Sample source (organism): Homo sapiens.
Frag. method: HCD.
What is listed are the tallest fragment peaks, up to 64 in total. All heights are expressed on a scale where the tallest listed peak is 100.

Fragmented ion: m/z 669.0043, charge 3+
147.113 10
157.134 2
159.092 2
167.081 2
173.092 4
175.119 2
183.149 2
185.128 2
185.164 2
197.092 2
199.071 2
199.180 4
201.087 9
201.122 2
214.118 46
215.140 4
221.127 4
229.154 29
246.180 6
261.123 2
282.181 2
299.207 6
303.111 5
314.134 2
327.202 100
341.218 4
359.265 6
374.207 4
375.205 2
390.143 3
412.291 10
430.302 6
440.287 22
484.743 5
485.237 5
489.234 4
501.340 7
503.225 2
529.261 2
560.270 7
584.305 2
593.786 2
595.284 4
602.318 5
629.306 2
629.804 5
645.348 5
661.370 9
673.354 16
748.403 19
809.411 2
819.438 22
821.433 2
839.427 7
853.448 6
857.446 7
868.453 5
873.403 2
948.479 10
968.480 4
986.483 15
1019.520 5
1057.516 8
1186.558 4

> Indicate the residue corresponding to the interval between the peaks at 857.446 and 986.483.
The residue mass of glutamate (E) is 129.043, which matches the gap of 129.037.

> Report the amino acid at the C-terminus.
The residue is lysine (K).

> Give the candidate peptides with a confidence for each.
1) IPYLDAPSEAEASC(+57.02)AALVK: 98%

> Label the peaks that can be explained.
y1 = 147.11, y2 = 246.18, y3 = 359.27, y4 = 430.30, y5 = 501.34, y6 = 661.37, y7 = 748.40, y8 = 819.44, y9 = 948.48, y10 = 1019.52, b3 = 374.21, b5 = 602.32, b6 = 673.35, b8 = 857.45, b9 = 986.48, b10 = 1057.52, b11 = 1186.56, y2-17 = 229.15, y4-18 = 412.29, b5-18 = 584.31, b8-18 = 839.43, b9-18 = 968.48, a2 = 183.15, internal C(+57.02)AA = 303.11, internal PSE = 314.13, internal ASC(+57.02)A = 390.14, internal PYLD = 489.23, internal PYLDA = 560.27